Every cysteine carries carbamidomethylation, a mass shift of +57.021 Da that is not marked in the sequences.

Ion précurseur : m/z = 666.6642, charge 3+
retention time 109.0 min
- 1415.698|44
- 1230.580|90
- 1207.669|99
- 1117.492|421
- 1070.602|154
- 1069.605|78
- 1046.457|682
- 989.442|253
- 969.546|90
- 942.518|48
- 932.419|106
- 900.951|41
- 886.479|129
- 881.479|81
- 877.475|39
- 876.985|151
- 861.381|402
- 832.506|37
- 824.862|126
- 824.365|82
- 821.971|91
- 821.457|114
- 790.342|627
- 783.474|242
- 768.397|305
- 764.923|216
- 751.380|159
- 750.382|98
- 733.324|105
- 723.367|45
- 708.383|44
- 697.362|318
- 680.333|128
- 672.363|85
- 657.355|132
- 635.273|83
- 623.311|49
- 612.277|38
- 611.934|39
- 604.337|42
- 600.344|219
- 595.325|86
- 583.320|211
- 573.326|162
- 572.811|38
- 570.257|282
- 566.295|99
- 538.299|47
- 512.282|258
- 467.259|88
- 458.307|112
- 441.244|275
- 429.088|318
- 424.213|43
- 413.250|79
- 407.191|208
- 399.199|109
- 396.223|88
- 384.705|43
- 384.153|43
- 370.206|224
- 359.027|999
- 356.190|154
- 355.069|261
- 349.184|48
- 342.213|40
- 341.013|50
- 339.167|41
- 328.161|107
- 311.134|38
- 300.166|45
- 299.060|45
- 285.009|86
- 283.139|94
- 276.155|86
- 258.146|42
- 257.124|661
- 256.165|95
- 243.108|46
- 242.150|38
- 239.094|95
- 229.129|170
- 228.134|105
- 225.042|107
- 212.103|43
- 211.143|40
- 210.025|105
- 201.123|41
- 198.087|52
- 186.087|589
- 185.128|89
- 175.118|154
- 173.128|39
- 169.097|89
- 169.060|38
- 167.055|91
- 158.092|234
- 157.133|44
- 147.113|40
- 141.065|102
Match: NAALAAAGGALAGGAAGYYMEK [99%]
Modified residues: none | Formula: C87H136N24O28S | Monoisotopic mass: 1996.9677 Da | Mass error: +1.6 ppm | Share of listed intensity explained: 54% | Bond coverage: 19 of 21 | Taxon: Pseudomonas aeruginosa | Precursor neutral mass: 1996.971 Da | Order not shown by the fragments: N1-A2
Peak annotations:
- 147.113: y1+
- 157.133: AL-CO internal
- 158.092: a2+
- 169.060: b2-NH3+
- 185.128: AL internal
- 186.087: b2+
- 229.129: a3+
- 242.150: GAL internal
- 256.165: AAL internal
- 257.124: b3+
- 258.146: y2-H2O+
- 276.155: y2+
- 342.213: a4+
- 370.206: b4+
- 384.153: GYY internal
- 407.191: y3+
- 413.250: a5+
- 424.213: b5-NH3+
- 441.244: b5+
- 512.282: b6+
- 566.295: b7-NH3+
- 570.257: y4+
- 583.320: b7+
- 623.311: b8-NH3+
- 680.333: b9-NH3+
- 697.362: b9+
- 733.324: y5+
- 750.382: b10-H2O+
- 751.380: b10-NH3+
- 768.397: b10+
- 790.342: y6+
- 861.381: y7+
- 881.479: b11+
- 932.419: y8+
- 989.442: y9+
- 1046.457: y10+
- 1117.492: y11+
- 1230.580: y12+

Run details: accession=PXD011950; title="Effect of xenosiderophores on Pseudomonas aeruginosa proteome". Source organism: Pseudomonas aeruginosa PAO1. Sample conditions: strain: PAO1; material: cell lysate; medium: iron-starvation medium. The digesting enzyme was trypsin. Recorded on Q Exactive.